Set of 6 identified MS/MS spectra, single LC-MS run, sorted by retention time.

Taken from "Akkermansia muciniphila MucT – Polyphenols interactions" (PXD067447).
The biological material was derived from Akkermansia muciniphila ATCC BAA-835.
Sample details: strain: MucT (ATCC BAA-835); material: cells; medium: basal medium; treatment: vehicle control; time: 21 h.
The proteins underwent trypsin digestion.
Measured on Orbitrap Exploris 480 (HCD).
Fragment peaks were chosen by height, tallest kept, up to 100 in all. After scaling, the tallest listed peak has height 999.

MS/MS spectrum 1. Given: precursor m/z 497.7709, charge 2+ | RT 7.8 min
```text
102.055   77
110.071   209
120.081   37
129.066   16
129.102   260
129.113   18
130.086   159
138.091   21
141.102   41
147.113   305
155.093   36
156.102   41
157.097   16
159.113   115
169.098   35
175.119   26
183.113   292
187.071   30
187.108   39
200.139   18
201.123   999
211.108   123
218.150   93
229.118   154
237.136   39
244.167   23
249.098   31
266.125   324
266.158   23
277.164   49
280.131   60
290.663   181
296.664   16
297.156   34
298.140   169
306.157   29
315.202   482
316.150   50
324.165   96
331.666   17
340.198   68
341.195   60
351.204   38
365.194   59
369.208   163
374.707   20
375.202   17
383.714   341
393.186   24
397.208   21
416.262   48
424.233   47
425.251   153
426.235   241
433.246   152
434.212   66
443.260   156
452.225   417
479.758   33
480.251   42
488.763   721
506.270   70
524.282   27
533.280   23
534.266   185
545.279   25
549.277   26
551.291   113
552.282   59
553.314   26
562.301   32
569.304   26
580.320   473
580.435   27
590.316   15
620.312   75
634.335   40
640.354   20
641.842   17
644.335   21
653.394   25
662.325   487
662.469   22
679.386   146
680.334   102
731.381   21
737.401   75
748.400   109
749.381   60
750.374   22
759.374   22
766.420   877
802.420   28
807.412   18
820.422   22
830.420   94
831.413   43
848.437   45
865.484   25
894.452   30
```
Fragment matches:
- a2, 201.123
- y7, 766.420
- precursor-H2O²⁺, 488.763
- b6-H2O, 662.325
- y3, 315.202
- y5, 580.320
- internal SVHQ, 452.225
- y7²⁺, 383.714
- internal HQ, 266.125
- y1, 147.113
- y1-H2O, 129.102
- y4-NH3, 426.235
- imm. H, 110.071
- b5-H2O, 534.266
- y5²⁺, 290.663
- b3-H2O, 298.140
- y1-NH3, 130.086
- y4, 443.260
- b2, 229.118
- y4-H2O, 425.251
- y8²⁺, 433.246
- y6, 679.386
- b2-H2O, 211.108
- internal VS-CO, 159.113
- b6, 680.334
- internal SVH, 324.165
- b8-H2O, 830.420
- y2, 218.150
- a1, 102.055
- y6²⁺, 340.198
- internal HQPA, 434.212
- b5, 552.282
- internal VHQ, 365.194
- b3, 316.150
- internal PA-CO, 141.102
- internal VS, 187.108
- internal VH, 237.136
- internal PA, 169.098
- internal QPA, 297.156
- internal SVH-H2O, 306.157
- a5, 524.282
- y8, 865.484
- b7-H2O, 759.374
- b4-H2O, 397.208
- y7-H2O²⁺, 374.707
- y2-H2O, 200.139
- b6-H2O²⁺, 331.666
- y7-NH3²⁺, 375.202
Peptide: EVSVHQPAK - 99%

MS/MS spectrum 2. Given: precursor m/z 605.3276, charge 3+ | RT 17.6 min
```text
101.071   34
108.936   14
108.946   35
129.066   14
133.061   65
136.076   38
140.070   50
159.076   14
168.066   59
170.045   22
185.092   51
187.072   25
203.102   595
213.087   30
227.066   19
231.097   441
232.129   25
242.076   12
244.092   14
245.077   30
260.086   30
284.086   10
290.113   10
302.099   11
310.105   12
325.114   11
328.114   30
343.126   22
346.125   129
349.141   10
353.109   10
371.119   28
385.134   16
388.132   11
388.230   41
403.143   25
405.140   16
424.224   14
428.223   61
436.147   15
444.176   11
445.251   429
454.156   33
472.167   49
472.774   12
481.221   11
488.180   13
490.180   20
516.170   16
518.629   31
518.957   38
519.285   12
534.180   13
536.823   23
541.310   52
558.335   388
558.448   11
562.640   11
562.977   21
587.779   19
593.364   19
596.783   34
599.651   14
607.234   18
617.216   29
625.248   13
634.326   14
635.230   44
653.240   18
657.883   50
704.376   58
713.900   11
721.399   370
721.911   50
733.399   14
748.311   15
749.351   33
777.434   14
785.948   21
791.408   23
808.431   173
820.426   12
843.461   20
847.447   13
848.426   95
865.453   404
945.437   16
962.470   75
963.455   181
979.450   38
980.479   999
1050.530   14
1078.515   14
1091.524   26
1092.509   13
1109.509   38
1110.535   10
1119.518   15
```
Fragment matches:
- y12²⁺, 721.911
- y11²⁺, 657.883
- a2, 101.071
- y9²⁺, 536.823
- y14³⁺ isotope, 562.977
- y13²⁺, 785.948
- y14²⁺, 843.461
- y10²⁺, 593.364
- precursor-NH3³⁺, 599.651
- b2, 129.066
- b3, 244.092
- y13-NH3²⁺, 777.434
- y8²⁺, 472.774
- b15²⁺, 820.426
- y14³⁺, 562.640
Peptide: GADQQEIKFRAPVQAR - 90%
Looks chimeric with: TEDGSYLGRVN, 2+, precursor 605.79. Ions: y1 133.061, b2 231.097, y2 232.129, b3 346.125, y3 388.230, b4 403.143, y4 445.251, b5 490.180, y5 558.335, b6 653.240, y6 721.399, y7 808.431, y8 865.453, b9 979.450, y9 980.479, b10 1078.515

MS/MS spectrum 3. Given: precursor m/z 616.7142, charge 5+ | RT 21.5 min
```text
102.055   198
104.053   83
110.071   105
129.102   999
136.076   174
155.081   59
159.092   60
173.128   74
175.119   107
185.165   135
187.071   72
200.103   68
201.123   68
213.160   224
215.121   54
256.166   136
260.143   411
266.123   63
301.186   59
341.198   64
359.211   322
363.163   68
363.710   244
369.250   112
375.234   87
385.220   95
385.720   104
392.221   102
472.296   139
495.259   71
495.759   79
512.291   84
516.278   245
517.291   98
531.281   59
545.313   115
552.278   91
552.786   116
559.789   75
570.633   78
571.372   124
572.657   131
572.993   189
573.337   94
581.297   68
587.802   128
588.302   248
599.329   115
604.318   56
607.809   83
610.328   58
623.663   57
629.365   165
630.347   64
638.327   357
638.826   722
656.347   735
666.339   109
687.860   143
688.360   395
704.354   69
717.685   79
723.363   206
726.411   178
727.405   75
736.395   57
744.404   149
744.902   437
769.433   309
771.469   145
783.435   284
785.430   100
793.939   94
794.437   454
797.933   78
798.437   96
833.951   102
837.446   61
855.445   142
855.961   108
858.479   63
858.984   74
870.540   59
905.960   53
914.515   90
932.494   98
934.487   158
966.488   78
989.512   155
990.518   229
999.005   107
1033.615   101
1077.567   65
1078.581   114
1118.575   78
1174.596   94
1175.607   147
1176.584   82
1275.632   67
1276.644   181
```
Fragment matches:
- y1-H2O, 129.102
- y8, 783.435
- y5, 516.278
- y7²⁺, 363.710
- b19³⁺, 723.363
- imm. E, 102.055
- y7, 726.411
- y6, 629.365
- b16²⁺, 934.487
- b14²⁺, 855.445
- b17³⁺, 666.339
- b17²⁺, 999.005
- y8²⁺, 392.221
- b13²⁺ isotope, 798.437
- b14³⁺, 570.633
- b13²⁺, 797.933
- b18³⁺, 704.354
- imm. W, 159.092
- y3, 301.186
- b15³⁺, 604.318
Peptide: VVRPVTEKDREVWDTGENGEGPLSQGPK - 90%
Looks chimeric with: MKVLVTGGAGYIGSHTVR, 3+, precursor 616.01. Ions: y1 175.119, b2 260.143, b3 359.211, y3 375.234, b4 472.296, y4 512.291, y5 599.329, y6 656.347, y7 769.433, b10 914.515, y8 932.494, y9 989.512, b11 1077.567, y12 1174.596

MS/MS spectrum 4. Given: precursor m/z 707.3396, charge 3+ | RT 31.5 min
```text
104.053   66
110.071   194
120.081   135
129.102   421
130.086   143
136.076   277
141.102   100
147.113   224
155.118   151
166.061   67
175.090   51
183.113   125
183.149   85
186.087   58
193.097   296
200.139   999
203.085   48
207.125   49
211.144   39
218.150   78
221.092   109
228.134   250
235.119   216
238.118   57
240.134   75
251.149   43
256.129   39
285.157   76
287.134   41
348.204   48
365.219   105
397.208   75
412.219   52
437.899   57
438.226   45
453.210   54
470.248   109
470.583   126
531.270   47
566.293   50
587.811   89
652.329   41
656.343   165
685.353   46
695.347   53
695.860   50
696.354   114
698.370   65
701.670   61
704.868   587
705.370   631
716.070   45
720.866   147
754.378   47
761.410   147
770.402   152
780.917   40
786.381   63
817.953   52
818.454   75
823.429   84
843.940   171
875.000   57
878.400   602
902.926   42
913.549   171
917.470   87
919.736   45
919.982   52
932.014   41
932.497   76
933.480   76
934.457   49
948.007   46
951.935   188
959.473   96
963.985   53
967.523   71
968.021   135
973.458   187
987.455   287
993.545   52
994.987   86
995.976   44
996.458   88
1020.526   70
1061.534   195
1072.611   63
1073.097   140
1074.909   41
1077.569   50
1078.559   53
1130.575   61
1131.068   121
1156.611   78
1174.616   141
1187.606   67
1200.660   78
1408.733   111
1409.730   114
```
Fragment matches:
- y2-H2O, 200.139
- b15²⁺, 878.400
- y1-H2O, 129.102
- b17²⁺, 987.455
- imm. Y, 136.076
- y1, 147.113
- b16²⁺, 951.935
- y1-NH3, 130.086
- imm. F, 120.081
- y3²⁺, 183.113
- y3, 365.219
- y16²⁺, 959.473
- y17²⁺, 994.987
- y2, 218.150
- imm. M, 104.053
- precursor-NH3³⁺, 701.670
- a2, 175.090
- b2, 203.085
- y15²⁺, 902.926
Peptide: MALFREGENYCRLGDFAK - 90%

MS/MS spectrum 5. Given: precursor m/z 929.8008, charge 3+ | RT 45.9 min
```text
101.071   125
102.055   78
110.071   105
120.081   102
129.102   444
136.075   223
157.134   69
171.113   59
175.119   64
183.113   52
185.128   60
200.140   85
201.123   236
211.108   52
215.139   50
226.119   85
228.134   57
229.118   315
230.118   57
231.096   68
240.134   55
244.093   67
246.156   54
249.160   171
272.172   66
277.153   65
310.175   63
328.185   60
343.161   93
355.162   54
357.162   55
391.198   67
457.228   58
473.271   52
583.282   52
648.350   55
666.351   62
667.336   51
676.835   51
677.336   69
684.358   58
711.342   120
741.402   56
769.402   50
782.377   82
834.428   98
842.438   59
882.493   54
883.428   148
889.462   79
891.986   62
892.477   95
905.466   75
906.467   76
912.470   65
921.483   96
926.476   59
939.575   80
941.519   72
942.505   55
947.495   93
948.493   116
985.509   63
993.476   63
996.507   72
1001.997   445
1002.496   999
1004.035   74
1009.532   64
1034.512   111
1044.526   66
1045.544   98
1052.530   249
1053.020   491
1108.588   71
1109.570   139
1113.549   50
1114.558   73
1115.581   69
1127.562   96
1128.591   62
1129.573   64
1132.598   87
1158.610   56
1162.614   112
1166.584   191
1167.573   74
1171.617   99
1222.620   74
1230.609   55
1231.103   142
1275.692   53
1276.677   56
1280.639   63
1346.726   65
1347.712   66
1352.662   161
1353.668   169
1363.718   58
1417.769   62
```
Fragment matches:
- y18²⁺ isotope, 1002.496
- y18²⁺, 1001.997
- b2, 229.118
- y19²⁺, 1052.530
- a2, 201.123
- y22²⁺ isotope, 1231.103
- imm. Q, 101.071
- y10, 1162.614
- y9, 1034.512
- imm. F, 120.081
- y7, 834.428
- internal VEN, 343.161
- a1, 102.055
- y8 isotope, 906.467
- y8, 905.466
- y2, 272.172
- y12, 1346.726
- y1, 175.119
- b9-H2O, 993.476
- b3-H2O, 310.175
- y13, 1417.769
- b6-H2O, 666.351
- b3, 328.185
- b4, 457.228
- b6, 684.358
- y22²⁺, 1230.609
- y6, 648.350
- internal PEQ, 355.162
- y11, 1275.692
- b2-H2O, 211.108
- b6-NH3, 667.336
Peptide: EVVENLTPEQCQAALKEAWTGAFPR - 99%

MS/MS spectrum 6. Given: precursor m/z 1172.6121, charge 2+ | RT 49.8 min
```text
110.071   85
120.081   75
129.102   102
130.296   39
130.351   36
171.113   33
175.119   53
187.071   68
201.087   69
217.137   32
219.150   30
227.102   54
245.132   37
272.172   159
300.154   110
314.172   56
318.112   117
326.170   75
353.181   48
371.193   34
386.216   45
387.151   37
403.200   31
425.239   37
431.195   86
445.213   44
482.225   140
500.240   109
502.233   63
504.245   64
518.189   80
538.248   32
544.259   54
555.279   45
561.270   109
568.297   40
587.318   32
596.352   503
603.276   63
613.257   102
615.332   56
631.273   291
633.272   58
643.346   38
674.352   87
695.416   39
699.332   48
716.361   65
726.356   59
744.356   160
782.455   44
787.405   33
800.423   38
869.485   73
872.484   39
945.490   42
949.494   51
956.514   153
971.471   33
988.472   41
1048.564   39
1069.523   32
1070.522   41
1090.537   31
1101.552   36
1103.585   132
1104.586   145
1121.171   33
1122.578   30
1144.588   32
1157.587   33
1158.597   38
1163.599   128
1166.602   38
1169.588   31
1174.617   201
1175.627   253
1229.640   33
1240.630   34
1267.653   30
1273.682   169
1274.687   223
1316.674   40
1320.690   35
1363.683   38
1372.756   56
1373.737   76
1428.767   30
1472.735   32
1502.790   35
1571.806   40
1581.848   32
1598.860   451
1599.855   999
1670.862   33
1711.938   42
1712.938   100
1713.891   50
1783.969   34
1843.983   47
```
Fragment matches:
- precursor-H2O²⁺, 1163.599
- b3, 300.154
- y5, 561.270
- y1-H2O, 129.102
- y6, 674.352
- imm. F, 120.081
- b2, 201.087
- y4, 504.245
- y17²⁺, 949.494
- b14, 1571.806
- y8, 872.484
- b16, 1783.969
- b15, 1670.862
- b13, 1472.735
- b10-H2O, 1169.588
- b9, 1090.537
Peptide: EAVFPWGRFPGIDVVLGPEMK - 90%
Looks chimeric with: EAIGEMLPEVVAFSSSVPLNPR, 2+, precursor 1171.61. Ions: y1 175.119, y2 272.172, b3 314.172, b4 371.193, y3 386.216, y5 596.352, b6 631.273, y6 695.416, b7 744.356, y8 869.485, y9 956.514, b10 1069.523, y10 1103.585, y11 1174.617, y12 1273.682, y13 1372.756, y16 1711.938